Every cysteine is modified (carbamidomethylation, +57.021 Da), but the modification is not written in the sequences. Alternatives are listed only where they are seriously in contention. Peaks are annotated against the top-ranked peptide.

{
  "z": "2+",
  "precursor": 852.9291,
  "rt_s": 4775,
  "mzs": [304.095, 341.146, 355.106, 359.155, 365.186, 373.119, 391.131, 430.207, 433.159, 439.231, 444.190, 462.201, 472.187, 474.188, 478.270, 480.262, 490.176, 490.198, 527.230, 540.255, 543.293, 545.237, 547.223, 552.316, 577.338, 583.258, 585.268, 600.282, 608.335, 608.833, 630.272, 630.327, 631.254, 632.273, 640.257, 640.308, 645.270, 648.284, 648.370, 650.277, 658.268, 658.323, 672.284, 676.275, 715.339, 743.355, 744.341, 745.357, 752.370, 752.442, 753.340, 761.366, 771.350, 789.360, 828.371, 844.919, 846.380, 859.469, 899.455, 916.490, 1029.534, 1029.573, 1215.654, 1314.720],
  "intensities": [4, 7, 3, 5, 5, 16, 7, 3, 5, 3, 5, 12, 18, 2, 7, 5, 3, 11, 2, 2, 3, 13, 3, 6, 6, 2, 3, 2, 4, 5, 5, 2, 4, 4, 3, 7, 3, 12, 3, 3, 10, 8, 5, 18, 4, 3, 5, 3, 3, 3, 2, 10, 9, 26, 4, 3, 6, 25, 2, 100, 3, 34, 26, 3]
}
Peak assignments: 365.186 -> y3, 478.270 -> y4, 577.338 -> y5, 648.370 -> y6, 859.469 -> y8, 916.490 -> y9, 1029.573 -> y10, 1215.654 -> y11, 608.335 -> y11^2+, 1314.720 -> y12, 304.095 -> b3, 391.131 -> b4, 490.198 -> b5, 676.275 -> b6, 789.360 -> b7, 846.380 -> b8, 899.455 -> y9-17, 373.119 -> b4-18, 472.187 -> b5-18, 658.268 -> b6-18, 771.350 -> b7-18, 828.371 -> b8-18, 462.201 -> a5, 648.284 -> a6, 761.366 -> a7, 359.155 -> internal DGSV, 430.207 -> internal GSVW, 608.833 -> y11^2+ iso1
Rank 1: MDGSVWLGPNAVLSMK
Match confidence: 99%
PTMs: none | Formula: C75H121N19O22S2 | Intensity explained: 74% | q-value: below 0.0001 | Neutral mass: 1703.844 Da

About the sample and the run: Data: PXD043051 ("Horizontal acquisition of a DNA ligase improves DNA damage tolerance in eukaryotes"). The specimen is from Adineta vaga. Experimental condition: material: whole animal soluble protein extract. Digestion enzyme: trypsin. For these measurements the instrument was timsTOF Pro.